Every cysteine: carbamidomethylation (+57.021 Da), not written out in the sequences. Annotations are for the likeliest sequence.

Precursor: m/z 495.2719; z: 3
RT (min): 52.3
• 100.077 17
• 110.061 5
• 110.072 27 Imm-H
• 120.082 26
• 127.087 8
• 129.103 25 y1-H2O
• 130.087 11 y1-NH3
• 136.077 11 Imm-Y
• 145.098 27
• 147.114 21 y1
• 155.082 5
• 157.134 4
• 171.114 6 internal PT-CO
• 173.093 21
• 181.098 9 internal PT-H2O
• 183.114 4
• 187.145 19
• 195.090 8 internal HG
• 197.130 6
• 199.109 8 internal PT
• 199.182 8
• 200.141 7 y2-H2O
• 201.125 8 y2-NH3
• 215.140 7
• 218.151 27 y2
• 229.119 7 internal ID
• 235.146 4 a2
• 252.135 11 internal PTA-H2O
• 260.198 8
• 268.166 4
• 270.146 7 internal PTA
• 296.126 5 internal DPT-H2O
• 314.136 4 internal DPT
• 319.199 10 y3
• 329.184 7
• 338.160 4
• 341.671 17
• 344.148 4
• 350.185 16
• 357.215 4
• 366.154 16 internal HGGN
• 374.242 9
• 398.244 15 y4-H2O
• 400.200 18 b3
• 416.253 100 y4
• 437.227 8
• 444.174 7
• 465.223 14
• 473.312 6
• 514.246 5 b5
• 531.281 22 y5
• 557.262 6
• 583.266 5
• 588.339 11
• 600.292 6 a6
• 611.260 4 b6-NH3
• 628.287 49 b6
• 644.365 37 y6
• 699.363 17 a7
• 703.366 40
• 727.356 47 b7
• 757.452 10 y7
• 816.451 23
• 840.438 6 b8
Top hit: YVHGGNVLIDPTAK (high)
Calculated mass: 1482.7831 Da
Precursor error: +7.3 ppm
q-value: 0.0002
Protein: Mannose-1-phosphate guanyltransferase (MPG1, O93827)
Protein's organism: Candida albicans
Residues whose order the peaks leave open: Y1-H3
Probable co-eluting peptide: ATLDDVNIK (2+, m/z 494.77): 173.093 -> b2 | 260.198 -> y2 | 374.242 -> y3 | 473.312 -> y4 | 588.339 -> y5 | 703.366 -> y6 | 816.451 -> y7

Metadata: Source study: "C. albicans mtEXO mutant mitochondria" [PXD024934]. Species of origin: Candida albicans. Conditions of this sample: material: isolated mitochondria; extract: FASP trypsin digest. Protein digestion was performed with trypsin. Mass spectrometer: LTQ Orbitrap Elite. Fragmentation method: HCD.